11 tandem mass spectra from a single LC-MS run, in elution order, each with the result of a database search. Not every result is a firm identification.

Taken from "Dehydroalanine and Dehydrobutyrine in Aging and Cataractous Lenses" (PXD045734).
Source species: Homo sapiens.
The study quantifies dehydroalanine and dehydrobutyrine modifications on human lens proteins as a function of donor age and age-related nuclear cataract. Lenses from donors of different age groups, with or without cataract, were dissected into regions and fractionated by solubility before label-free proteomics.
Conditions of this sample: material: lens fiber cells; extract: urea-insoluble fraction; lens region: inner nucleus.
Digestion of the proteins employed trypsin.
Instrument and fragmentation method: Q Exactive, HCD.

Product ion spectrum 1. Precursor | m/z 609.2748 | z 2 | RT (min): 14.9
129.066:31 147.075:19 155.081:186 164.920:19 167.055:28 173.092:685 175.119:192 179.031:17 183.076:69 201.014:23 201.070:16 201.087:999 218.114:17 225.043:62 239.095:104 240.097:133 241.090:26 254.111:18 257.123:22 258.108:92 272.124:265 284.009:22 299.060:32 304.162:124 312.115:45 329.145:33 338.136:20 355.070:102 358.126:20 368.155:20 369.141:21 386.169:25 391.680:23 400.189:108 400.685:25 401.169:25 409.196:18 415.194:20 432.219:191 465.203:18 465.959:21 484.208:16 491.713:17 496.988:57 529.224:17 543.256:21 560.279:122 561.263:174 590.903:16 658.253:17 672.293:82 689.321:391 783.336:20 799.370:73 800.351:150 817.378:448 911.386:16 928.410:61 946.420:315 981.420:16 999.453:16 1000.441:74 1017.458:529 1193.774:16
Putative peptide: AEAEQQQ[Deamidated]QER, fair; AEAEQQ[Deamidated]QQER, speculative
The site of the modification is ambiguous.
Assigned peaks (first sequence): 173.092 = a2 | 175.119 = y1 | 183.076 = b2-H2O | 201.087 = b2 | 240.097 = int(EQ-H2O) | 254.111 = b3-H2O | 257.123 = int(QQ) | 258.108 = int(EQ) | 272.124 = b3 | 304.162 = y2 | 329.145 = int(AEQ) | 368.155 = int(EQQ-H2O) | 386.169 = int(EQQ) | 400.189 = y6-H2O++ | 401.169 = b4 | 409.196 = y6++ | 415.194 = y3-NH3 | 432.219 = y3 | 465.203 = y7-NH3++ | 529.224 = b5 | 543.256 = y4-H2O | 561.263 = y4 | 672.293 = y5-NH3 | 689.321 = y5 | 799.370 = y6-H2O | 800.351 = y6-NH3 | 817.378 = y6 | 928.410 = y7-H2O | 946.420 = y7 | 999.453 = y8-H2O | 1000.441 = y8-NH3 | 1017.458 = y8

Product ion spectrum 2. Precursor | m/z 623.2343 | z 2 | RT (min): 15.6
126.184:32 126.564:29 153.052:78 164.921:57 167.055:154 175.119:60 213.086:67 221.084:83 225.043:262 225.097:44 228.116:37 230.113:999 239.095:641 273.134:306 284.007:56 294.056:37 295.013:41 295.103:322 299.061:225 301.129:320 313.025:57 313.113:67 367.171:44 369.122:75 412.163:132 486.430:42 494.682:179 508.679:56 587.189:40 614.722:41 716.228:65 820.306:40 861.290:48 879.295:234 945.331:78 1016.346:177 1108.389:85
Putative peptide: HYEC[Carbamidomethyl]SSDHPN, fair
Assigned peaks: 213.086 = y2-NH3 | 230.113 = y2 | 273.134 = a2 | 301.129 = b2 | 367.171 = y3 | 412.163 = b3-H2O | 508.679 = b8++ | 614.722 = precursor-NH3++ | 861.290 = b7-H2O | 879.295 = b7 | 945.331 = y8 | 1016.346 = b8 | 1108.389 = y9

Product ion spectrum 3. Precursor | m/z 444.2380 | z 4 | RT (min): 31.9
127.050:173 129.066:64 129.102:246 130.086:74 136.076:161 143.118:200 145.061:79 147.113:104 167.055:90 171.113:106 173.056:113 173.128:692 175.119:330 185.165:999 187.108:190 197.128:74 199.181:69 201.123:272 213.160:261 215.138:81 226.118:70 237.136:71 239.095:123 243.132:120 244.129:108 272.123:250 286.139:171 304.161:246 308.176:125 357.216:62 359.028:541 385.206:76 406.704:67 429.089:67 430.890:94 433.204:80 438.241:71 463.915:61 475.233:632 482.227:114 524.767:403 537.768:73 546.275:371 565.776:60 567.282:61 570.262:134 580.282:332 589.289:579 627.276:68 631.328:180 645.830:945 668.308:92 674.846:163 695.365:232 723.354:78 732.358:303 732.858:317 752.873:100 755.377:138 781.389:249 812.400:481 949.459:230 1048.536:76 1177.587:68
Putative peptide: VLGDVIEVHGK[Carbamidomethyl]HEER, fair; VLGDVIEVHGKH[Carbamidomethyl]EER, speculative
The site of the modification is ambiguous.
Assigned peaks (first sequence): 143.118 = int(LG-CO) | 145.061 = int(GD-CO) | 171.113 = int(LG) | 173.056 = int(GD) | 175.119 = y1 | 185.165 = a2 | 213.160 = b2 | 215.138 = int(IE-CO) | 237.136 = int(VH) | 243.132 = int(IE) | 272.123 = int(GDV) | 286.139 = int(LGD) | 304.161 = y2 | 357.216 = a4 | 385.206 = b4 | 406.704 = y6++ | 430.890 = y10+++ | 433.204 = y3 | 463.915 = y11+++ | 475.233 = y7++ | 524.767 = y8++ | 570.262 = y4 | 580.282 = y9-H2O++ | 589.289 = y9++ | 645.830 = y10++ | 695.365 = y11++ | 752.873 = y12++ | 755.377 = y5 | 781.389 = y13++ | 812.400 = y6 | 949.459 = y7 | 1048.536 = y8

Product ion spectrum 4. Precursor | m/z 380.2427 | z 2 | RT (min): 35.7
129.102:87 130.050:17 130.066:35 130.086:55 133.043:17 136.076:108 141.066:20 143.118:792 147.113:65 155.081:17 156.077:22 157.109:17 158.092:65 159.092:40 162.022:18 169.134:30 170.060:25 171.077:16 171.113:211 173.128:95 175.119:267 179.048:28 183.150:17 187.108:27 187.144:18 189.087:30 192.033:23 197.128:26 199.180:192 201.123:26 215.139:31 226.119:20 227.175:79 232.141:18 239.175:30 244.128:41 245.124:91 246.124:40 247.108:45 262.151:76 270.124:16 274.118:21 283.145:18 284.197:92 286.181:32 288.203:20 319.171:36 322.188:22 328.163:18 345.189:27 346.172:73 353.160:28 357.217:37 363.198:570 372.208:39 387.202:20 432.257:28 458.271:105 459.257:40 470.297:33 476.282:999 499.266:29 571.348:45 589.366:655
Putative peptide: GLILTSR, firm
PTMs: none | Calculated monoisotopic mass: 758.4650 Da | Precursor mass error: +7.6 ppm | Bond coverage: 5 of 6 | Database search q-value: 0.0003
Assigned peaks: 143.118 = a2 | 157.109 = y1-H2O | 158.092 = y1-NH3 | 171.077 = int(TS-H2O) | 171.113 = b2 | 175.119 = y1 | 187.144 = int(LT-CO) | 189.087 = int(TS) | 197.128 = int(LT-H2O) | 199.180 = int(LI-CO) | 215.139 = int(LT) | 227.175 = int(LI) | 245.124 = y2-NH3 | 262.151 = y2 | 284.197 = b3 | 286.181 = y5-H2O++ | 345.189 = y3-H2O | 346.172 = y3-NH3 | 363.198 = y3 | 458.271 = y4-H2O | 459.257 = y4-NH3 | 476.282 = y4 | 589.366 = y5

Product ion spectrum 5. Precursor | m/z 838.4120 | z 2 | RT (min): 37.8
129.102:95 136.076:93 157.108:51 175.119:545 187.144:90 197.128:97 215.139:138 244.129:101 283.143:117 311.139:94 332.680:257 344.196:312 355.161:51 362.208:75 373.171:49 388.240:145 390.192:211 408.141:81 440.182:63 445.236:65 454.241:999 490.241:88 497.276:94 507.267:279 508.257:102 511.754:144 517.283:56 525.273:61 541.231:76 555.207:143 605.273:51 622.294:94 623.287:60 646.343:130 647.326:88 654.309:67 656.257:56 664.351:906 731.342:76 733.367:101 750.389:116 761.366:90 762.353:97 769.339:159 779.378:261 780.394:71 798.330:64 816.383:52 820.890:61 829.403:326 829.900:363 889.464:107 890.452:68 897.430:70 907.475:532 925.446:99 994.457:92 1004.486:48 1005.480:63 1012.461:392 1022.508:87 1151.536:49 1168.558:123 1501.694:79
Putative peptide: ITFYEDKN[Deamidated]FQ[Deamidated]GRR, firm
PTMs: deamidation on N8 and deamidation on Q10 | Calculated monoisotopic mass: 1674.8002 Da | Precursor mass error: +5.5 ppm | Bond coverage: 10 of 12 | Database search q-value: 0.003
Assigned peaks: 136.076 = immonium Y | 157.108 = y1-H2O | 175.119 = y1 | 187.144 = a2 | 197.128 = b2-H2O | 215.139 = b2 | 244.129 = int(DK) | 283.143 = int(FY-CO) | 311.139 = int(FY) | 344.196 = b3-H2O | 355.161 = int(EDK-H2O) | 362.208 = b3 | 373.171 = int(EDK) | 388.240 = y3 | 390.192 = y6++ | 408.141 = int(YED) | 440.182 = int(FYE) | 454.241 = y7++ | 490.241 = int(FQ[Deamidated]GR) | 497.276 = a4 | 511.754 = y8++ | 517.283 = y4 | 525.273 = b4 | 541.231 = int(TFYE) | 555.207 = int(FYED) | 647.326 = y5-NH3 | 654.309 = b5 | 664.351 = y5 | 731.342 = y11++ | 762.353 = y6-NH3 | 769.339 = b6 | 779.378 = y6 | 829.403 = precursor-H2O++ | 829.900 = precursor-NH3++ | 890.452 = y7-NH3 | 897.430 = b7 | 907.475 = y7 | 994.457 = b8-H2O | 1004.486 = y8-H2O | 1005.480 = y8-NH3 | 1012.461 = b8 | 1022.508 = y8 | 1151.536 = y9 | 1501.694 = b12

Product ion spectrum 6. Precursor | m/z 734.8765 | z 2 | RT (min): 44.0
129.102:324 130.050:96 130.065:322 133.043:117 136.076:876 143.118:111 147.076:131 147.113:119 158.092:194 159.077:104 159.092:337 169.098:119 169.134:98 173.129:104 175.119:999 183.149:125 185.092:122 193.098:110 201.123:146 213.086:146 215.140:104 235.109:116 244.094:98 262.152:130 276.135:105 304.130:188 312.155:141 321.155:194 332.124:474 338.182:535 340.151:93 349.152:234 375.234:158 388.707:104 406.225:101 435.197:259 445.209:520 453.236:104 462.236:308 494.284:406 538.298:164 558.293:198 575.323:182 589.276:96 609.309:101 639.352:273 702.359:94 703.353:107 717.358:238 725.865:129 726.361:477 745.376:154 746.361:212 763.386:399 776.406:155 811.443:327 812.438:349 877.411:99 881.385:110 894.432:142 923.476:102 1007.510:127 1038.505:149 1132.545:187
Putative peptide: [Carbamidomethyl]-QYLLMPGDYRR, tentative; [Carbamidomethyl]-QYLLMPGDRYR, speculative
These differ by one swap of neighbours.
Assigned peaks (first sequence): 136.076 = immonium Y | 158.092 = a1 | 175.119 = y1 | 321.155 = a2 | 332.124 = b2-NH3 | 349.152 = b2 | 435.197 = int(DYR) | 445.209 = b3-NH3 | 462.236 = b3 | 494.284 = y3 | 558.293 = b4-NH3 | 575.323 = b4 | 589.276 = int(PGDYR) | 609.309 = y4 | 725.865 = precursor-H2O++ | 726.361 = precursor-NH3++ | 745.376 = y6-H2O | 746.361 = y6-NH3 | 763.386 = y6 | 877.411 = y7-NH3 | 894.432 = y7 | 1007.510 = y8

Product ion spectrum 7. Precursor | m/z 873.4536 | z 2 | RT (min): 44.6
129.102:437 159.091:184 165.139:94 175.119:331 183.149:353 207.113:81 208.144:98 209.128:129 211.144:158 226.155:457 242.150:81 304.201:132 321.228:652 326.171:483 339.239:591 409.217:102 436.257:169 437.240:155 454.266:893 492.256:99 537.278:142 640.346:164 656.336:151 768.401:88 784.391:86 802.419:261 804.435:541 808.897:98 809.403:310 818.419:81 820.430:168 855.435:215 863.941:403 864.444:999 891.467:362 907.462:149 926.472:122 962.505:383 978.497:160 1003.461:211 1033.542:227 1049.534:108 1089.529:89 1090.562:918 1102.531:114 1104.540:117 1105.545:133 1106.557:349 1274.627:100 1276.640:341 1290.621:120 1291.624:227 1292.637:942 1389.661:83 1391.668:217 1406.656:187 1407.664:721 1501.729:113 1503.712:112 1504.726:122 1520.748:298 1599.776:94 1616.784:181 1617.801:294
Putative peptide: KPIDW[Oxidation]GAASPAVQSFR, fair; KPIDWGAASP[Oxidation]AVQSFR, speculative
The site of the modification is ambiguous.
Assigned peaks (first sequence): 159.091 = immonium W | 175.119 = y1 | 183.149 = int(PI-CO) | 208.144 = b2-H2O | 209.128 = b2-NH3 | 211.144 = int(PI) | 226.155 = b2 | 321.228 = b3-H2O | 326.171 = int(PID) | 339.239 = b3 | 409.217 = y3 | 436.257 = b4-H2O | 437.240 = b4-NH3 | 454.266 = b4 | 537.278 = y4 | 656.336 = b5 | 784.391 = b7 | 804.435 = y7 | 809.403 = y15++ | 855.435 = b8 | 864.444 = precursor-H2O++ | 891.467 = y8 | 962.505 = y9 | 1033.542 = y10 | 1090.562 = y11 | 1274.627 = y12-H2O | 1292.637 = y12 | 1389.661 = y13-H2O | 1407.664 = y13 | 1503.712 = y14-NH3 | 1504.726 = y14-NH3 M+1 | 1520.748 = y14 | 1599.776 = y15-H2O | 1617.801 = y15

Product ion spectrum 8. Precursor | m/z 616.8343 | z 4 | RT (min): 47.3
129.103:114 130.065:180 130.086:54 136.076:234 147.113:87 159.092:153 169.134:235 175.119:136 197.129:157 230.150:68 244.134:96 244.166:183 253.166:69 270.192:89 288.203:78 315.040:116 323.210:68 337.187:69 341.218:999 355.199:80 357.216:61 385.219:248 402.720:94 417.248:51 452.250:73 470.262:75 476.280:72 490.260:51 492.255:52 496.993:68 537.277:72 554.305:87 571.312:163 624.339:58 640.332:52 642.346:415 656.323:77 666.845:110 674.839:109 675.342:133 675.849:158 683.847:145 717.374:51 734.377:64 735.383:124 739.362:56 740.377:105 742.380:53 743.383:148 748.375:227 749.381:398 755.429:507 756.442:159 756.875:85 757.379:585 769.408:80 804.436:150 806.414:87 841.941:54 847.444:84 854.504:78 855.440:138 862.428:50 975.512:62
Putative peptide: unassigned

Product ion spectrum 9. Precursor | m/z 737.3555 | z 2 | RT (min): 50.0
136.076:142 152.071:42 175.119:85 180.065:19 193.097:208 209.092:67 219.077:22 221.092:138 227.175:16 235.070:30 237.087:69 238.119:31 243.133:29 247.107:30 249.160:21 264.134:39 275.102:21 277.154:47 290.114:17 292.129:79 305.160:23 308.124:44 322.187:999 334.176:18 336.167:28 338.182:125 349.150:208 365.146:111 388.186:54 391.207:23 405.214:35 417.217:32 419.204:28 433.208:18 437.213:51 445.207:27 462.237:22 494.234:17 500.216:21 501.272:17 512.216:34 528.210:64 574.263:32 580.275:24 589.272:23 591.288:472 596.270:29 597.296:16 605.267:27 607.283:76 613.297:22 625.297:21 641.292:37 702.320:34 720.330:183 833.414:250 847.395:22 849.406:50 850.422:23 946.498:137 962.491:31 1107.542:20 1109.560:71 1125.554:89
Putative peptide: unassigned

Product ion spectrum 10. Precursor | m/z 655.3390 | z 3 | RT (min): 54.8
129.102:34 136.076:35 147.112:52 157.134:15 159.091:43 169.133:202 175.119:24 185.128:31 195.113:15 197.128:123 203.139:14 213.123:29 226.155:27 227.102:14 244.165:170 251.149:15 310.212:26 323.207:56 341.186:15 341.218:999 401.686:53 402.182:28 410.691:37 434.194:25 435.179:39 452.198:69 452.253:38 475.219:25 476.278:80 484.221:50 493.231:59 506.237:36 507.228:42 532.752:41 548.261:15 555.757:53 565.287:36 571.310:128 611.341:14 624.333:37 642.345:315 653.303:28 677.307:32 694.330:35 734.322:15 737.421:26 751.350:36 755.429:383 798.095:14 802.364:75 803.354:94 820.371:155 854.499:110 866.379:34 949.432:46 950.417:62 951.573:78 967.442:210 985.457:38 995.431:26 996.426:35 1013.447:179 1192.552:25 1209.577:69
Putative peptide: QWHLEGS[Formyl]FPVLATEPPK, good
PTMs: formylation on S7 | Calculated monoisotopic mass: 1962.9840 Da | Precursor mass error: +5.7 ppm | Bond coverage: 12 of 16 | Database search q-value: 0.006
Assigned peaks: 129.102 = y1-H2O | 147.112 = y1 | 157.134 = int(LA-CO) | 159.091 = immonium W | 169.133 = int(PV-CO) | 185.128 = int(LA) | 195.113 = int(PP) | 197.128 = int(PV) | 226.155 = y2-H2O | 227.102 = int(EP) | 244.165 = y2 | 251.149 = int(HL) | 310.212 = int(PVL) | 323.207 = y3-H2O | 341.218 = y3 | 434.194 = b3-H2O | 435.179 = b3-NH3 | 452.253 = y4-H2O | 476.278 = y9++ | 507.228 = b8++ | 548.261 = b4-NH3 | 555.757 = b9++ | 565.287 = b4 | 571.310 = y5 | 611.341 = int(PVLATE) | 624.333 = y6-H2O | 642.345 = y6 | 677.307 = b5-NH3 | 694.330 = b5 | 734.322 = b6-NH3 | 737.421 = y7-H2O | 751.350 = b6 | 755.429 = y7 | 854.499 = y8 | 866.379 = b7 | 985.457 = a8 | 995.431 = b8-H2O | 996.426 = b8-NH3 | 1013.447 = b8 | 1192.552 = b10-NH3 | 1209.577 = b10

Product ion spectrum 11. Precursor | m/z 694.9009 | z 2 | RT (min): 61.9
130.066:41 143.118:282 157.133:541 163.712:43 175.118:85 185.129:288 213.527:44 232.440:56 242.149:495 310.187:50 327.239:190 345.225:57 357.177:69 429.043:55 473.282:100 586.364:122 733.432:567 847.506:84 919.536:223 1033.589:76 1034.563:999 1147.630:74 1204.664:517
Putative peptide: ALGIS[Formyl]SVFLQGLR, good
PTMs: formylation on S5 | Calculated monoisotopic mass: 1387.7823 Da | Precursor mass error: +3.5 ppm | Bond coverage: 9 of 12 | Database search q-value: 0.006
Assigned peaks: 157.133 = a2 | 175.118 = y1 | 185.129 = b2 | 242.149 = b3 | 345.225 = y3 | 473.282 = y4 | 586.364 = y5 | 733.432 = y6 | 919.536 = y8 | 1034.563 = y9 | 1147.630 = y10 | 1204.664 = y11